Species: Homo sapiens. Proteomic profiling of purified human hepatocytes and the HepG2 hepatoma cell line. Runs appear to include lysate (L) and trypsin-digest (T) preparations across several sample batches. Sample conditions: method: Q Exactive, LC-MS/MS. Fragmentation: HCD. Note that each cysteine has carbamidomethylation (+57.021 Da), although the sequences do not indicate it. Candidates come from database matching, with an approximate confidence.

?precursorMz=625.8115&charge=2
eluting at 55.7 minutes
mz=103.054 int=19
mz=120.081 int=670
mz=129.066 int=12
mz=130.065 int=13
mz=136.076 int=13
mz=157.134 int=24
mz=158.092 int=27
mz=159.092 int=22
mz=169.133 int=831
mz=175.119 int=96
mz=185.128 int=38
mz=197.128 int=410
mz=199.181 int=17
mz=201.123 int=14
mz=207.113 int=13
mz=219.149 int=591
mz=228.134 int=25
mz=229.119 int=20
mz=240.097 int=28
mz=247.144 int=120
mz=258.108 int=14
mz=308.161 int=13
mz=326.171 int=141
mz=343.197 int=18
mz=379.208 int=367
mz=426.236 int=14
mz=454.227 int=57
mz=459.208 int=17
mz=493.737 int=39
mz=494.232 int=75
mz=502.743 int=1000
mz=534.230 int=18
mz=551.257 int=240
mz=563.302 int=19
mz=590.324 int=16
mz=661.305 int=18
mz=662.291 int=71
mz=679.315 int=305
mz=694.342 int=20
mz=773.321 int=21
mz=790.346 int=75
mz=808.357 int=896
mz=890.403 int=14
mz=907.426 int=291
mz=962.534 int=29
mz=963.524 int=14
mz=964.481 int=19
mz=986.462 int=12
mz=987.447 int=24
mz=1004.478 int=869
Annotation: 175.12 y1, 379.21 y3, 494.23 y4, 551.26 y5, 679.32 y6, 808.36 y7, 907.43 y8, 1004.48 y9, 502.74 y9(2+), 247.14 b2, 158.09 y1-NH3, 534.23 y5-NH3, 661.31 y6-H2O, 662.29 y6-NH3, 790.35 y7-H2O, 890.40 y8-NH3, 986.46 y9-H2O, 987.45 y9-NH3, 493.74 y9-H2O(2+), 219.15 a2, 169.13 int(VP-CO), 197.13 int(VP), 201.12 int(VE-CO), 229.12 int(VE), 240.10 int(EQ-H2O), 258.11 int(EQ), 308.16 int(PVE-H2O), 326.17 int(PVE), 454.23 int(PVEQ), 120.08 immonium F
Ranking:
- FVPVEQGDGFR - confident
PTMs: none
Elemental formula: C57H83N15O17
Mass error: -0.6 ppm
Backbone bonds with an ion: 8 of 10
Protein match: Electron transfer flavoprotein-ubiquinone oxidoreductase, mitochondrial (ETFDH, Q16134)
Protein's organism: Homo sapiens
Order not shown by the fragments: F1-V2, G9-F10